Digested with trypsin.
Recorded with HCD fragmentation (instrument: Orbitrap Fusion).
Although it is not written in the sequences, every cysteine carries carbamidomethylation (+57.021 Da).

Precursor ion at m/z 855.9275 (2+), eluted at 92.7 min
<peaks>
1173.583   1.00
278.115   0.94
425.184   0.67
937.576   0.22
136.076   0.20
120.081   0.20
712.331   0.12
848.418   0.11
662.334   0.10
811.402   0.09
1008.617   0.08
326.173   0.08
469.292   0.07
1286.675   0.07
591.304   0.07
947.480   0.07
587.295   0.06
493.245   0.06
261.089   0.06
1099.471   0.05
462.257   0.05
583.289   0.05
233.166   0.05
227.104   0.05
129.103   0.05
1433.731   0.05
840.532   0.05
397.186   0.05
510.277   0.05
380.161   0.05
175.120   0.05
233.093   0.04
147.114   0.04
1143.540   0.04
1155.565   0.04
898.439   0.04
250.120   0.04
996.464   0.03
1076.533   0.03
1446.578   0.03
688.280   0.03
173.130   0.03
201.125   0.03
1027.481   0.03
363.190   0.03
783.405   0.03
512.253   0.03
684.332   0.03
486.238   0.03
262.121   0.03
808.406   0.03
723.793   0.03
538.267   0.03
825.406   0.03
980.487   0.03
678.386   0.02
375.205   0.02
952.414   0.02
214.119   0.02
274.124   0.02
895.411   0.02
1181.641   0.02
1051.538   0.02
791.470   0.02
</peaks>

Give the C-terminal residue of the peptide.
Lysine, i.e. K.

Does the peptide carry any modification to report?
No, none to report.

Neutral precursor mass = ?
Multiplying (m/z − 1.00728) by 2 gives a neutral mass of 1709.840 Da.

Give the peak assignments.
ion	m/z
y1 +K	147.11
y3 +SE	363.19
y4 +V	462.26
y5 +E	591.30
y6 +A	662.33
y7 +W	848.42
y8 +V	947.48
y9 +E	1076.53
y10 +P	1173.58
y10(2+)	587.30
y11 +I	1286.68
y12 +F	1433.73
b2 +YN	278.12
b3 +F	425.18
b4 +I	538.27
y1-H2O	129.10
y10-H2O	1155.57
b2-NH3	261.09
a2	250.12
a3	397.19
a4	510.28
int PE	227.10
int NF	262.12
int PEV	326.17
int NFI	375.21
int EVWA	486.24
int PEVW	512.25
int PEVWA	583.29
int PEVWAE	712.33
F immonium	120.08
Y immonium	136.08

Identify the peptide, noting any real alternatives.
  YNFIPEVWAEVSEK, 0.99

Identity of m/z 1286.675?
m/z 1286.675 is y11: the last 11 residues (IPEVWAEVSEK), charge 1+.

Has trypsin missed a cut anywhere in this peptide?
Missed sites: 0.

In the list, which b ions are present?
b2, b3 and b4.